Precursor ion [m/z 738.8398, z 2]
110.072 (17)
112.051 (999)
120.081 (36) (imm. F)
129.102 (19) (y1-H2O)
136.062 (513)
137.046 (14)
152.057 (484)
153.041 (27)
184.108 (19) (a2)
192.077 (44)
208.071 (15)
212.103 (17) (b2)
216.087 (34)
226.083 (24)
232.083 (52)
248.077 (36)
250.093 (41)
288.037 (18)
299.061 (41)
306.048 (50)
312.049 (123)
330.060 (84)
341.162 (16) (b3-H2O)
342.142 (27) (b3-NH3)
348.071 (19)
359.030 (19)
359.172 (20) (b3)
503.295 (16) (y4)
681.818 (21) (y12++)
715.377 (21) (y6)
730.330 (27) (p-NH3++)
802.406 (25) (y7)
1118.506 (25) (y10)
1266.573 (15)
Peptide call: NPFNSDSPDEARK 0.90
Modifications: none
Formula: C61H93N19O24
Precursor mass error: +0.7 ppm
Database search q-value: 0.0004
Protein: L-lysine/L-arginine carboxypeptidase (CCNA_02754, A0A0H3CAM5)
Species: Caulobacter vibrioides
Precursor neutral mass: 1475.665 Da
Order taken from the database: N4-D6, P8-D9, E10-K13

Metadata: The sample is from Caulobacter vibrioides NA1000. The study examines three hipBA toxin-antitoxin modules in Caulobacter crescentus and their role in antibiotic persistence and phosphorylation of aminoacyl-tRNA synthetases. These runs are an initial phosphoproteome of unstressed wild-type NA1000 in exponential growth, analysed as strong cation exchange fractions enriched for phosphopeptides. Digest: trypsin. Precursors were fragmented using HCD; instrument: Q Exactive.